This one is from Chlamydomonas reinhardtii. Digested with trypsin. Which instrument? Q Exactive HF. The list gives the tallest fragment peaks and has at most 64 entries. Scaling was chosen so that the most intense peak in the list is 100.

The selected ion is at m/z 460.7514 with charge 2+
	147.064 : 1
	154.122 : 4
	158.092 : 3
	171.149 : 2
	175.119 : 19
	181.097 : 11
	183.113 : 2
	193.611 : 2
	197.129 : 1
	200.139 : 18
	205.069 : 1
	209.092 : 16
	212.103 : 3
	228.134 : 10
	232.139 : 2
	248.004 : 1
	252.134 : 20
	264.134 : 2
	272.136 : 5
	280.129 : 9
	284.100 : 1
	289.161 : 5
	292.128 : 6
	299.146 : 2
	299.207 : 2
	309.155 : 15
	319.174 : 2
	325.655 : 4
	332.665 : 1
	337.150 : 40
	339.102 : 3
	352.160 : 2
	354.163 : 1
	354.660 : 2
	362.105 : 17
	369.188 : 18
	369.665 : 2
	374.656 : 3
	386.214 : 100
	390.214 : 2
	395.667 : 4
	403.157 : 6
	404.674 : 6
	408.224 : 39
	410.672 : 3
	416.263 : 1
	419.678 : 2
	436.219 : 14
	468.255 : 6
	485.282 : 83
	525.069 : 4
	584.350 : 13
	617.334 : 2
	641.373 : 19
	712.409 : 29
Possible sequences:
1. (-17.03)-QPAGVVPNR (0.99)
Chemical formula: C40H65N13O12
Mass error: +0.7 ppm
Share of listed intensity explained: 81%
Labelled peaks: {"y1": 175.12, "y2": 289.16, "y3": 386.21, "y4": 485.28, "y5": 584.35, "y6": 641.37, "y7": 712.41, "b2": 209.09, "b3": 280.13, "b4": 337.15, "b5": 436.22, "y1-NH3": 158.09, "y2-NH3": 272.14, "y3-NH3": 369.19, "y4-NH3": 468.26, "a2": 181.10, "a3": 252.13, "a4": 309.16, "a5": 408.22, "VP internal": 197.13, "PN internal": 212.10, "AGV internal": 228.13}